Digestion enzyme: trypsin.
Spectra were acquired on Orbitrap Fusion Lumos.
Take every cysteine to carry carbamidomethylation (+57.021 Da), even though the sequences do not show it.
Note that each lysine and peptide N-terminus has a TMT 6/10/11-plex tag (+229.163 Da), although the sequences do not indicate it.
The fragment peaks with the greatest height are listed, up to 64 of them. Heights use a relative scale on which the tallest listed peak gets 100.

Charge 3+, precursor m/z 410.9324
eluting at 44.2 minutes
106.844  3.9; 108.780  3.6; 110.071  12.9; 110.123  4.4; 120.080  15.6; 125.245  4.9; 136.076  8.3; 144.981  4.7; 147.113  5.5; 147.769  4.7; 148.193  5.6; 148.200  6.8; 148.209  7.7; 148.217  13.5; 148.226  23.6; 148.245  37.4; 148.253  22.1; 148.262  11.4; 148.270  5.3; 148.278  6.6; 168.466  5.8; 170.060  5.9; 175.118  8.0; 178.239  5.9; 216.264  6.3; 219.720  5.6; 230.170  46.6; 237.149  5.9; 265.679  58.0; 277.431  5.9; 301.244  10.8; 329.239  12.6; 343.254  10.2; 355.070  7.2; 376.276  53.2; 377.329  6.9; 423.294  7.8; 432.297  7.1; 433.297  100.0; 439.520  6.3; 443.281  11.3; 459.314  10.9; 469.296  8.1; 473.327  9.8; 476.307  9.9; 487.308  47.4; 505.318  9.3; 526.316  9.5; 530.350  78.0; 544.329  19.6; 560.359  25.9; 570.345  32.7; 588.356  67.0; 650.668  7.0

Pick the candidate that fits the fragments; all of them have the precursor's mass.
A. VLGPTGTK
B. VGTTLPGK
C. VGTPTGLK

B, that is, VGTTLPGK. b and y ions matched: 2 for A, 7 for B and 3 for C.

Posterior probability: 98%
Annotation: 230.17 tag ion, 265.68 y3++, 301.24 a1, 329.24 b1, 376.28 y1, 433.30 y2, 459.31 a3, 469.30 b3-H2O, 487.31 b3, 530.35 y3, 560.36 a4, 570.35 b4-H2O, 588.36 b4